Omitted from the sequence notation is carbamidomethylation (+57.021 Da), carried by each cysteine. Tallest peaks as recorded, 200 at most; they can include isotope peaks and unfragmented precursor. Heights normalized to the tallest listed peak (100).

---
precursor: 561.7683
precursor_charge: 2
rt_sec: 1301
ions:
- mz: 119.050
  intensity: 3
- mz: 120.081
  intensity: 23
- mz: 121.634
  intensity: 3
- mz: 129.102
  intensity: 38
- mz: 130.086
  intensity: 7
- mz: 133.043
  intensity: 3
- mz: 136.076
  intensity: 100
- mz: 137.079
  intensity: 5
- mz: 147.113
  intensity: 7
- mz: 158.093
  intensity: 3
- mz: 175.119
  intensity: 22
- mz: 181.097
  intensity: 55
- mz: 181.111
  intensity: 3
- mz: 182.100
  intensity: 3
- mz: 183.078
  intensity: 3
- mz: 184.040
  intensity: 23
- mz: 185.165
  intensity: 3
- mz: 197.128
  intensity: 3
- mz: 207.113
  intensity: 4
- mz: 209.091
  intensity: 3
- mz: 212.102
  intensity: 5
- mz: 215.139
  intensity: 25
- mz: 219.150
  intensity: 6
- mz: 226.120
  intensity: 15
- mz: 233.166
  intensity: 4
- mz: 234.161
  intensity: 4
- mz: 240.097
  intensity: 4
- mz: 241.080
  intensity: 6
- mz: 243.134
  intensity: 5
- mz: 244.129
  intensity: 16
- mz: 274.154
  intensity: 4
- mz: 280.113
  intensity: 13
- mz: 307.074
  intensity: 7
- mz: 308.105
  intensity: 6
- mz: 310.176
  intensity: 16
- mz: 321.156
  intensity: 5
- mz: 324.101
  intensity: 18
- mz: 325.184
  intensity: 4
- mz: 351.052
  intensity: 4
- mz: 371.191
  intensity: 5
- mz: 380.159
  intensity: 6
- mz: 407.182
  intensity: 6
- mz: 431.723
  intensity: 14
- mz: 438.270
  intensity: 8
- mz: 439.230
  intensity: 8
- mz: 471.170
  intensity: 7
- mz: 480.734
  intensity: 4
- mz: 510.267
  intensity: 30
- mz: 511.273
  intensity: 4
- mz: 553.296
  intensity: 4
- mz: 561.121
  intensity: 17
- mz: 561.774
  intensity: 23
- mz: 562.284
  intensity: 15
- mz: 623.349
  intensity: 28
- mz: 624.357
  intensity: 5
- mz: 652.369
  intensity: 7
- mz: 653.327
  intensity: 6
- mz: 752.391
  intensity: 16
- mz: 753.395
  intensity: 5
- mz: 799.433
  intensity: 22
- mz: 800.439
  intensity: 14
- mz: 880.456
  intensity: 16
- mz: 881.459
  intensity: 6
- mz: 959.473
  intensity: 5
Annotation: 120.081 = F immonium, 129.102 = y1-H2O, 130.086 = y1-NH3, 133.043 = C(cam) immonium, 136.076 = Y immonium, 137.079 = Y immonium 13C, 147.113 = y1, 310.176 = y2, 324.101 = b2, 407.182 = b6++, 438.270 = y3, 471.170 = b3, 553.296 = y4, 652.369 = y5, 799.433 = y6, 800.439 = y6 13C, 959.473 = y7
Hits: {"YCFVDKYK": 0.99}
Precursor error: +0.4 ppm
Bond coverage: 7 of 7
Residues the ladder does not order: none

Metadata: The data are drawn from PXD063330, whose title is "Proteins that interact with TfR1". Sample from Homo sapiens. The study investigates noncanonical nuclear functions of transferrin receptor 1 (TfR1), including its interaction with p53 and regulation of nucleotide excision repair genes. To find TfR1 interaction partners, cells stably expressing Flag-tagged TfR1 were subjected to anti-Flag immunoprecipitation, and co-precipitated proteins were identified by LC-MS/MS. The proteins underwent trypsin digestion. Peptides were fragmented with HCD and the spectra were recorded on Q Exactive.